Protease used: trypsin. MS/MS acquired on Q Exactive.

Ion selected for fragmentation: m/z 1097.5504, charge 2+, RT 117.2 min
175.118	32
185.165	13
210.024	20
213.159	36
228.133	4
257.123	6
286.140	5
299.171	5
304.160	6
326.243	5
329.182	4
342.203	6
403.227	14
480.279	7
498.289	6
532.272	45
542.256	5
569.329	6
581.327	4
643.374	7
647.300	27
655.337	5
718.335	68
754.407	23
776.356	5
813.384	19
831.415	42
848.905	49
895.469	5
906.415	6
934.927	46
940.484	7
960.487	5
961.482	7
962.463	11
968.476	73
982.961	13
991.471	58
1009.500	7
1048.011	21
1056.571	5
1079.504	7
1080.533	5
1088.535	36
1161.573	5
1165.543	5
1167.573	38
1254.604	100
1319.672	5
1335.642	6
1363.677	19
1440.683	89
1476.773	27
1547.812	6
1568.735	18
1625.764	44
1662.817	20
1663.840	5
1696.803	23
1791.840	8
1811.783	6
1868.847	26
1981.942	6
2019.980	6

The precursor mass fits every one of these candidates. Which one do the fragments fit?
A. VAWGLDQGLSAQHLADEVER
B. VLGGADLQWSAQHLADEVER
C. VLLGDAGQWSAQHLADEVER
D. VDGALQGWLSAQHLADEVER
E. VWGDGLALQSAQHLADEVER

C
Matched b and y ions by option: 18 for A, 24 for B, 31 for C, 18 for D and 18 for E.

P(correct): 99%
Identified fragments: y1 (175.12); y2 (304.16); y3 (403.23); y4 (532.27); y5 (647.30); y6 (718.34); y7 (831.42); y8 (968.48); y10 (1167.57); y11 (1254.60); y12 (1440.68); y13 (1568.74); y14 (1625.76); y14(2+) (813.38); y15 (1696.80); y15(2+) (848.91); y16(2+) (906.42); y17 (1868.85); y17(2+) (934.93); y18 (1981.94); y18(2+) (991.47); y19(2+) (1048.01); b2 (213.16); b3 (326.24); b5 (498.29); b6 (569.33); b8 (754.41); b9 (940.48); b13 (1363.68); b16 (1662.82); b19 (2019.98); y9-NH3 (1079.50); y13-NH3(2+) (776.36); y18-NH3(2+) (982.96); b5-H2O (480.28); b10-H2O (1009.50); b11-H2O (1080.53); a2 (185.17); precursor-H2O(2+) (1088.54); int(AGQ) (257.12); int(LGD) (286.14)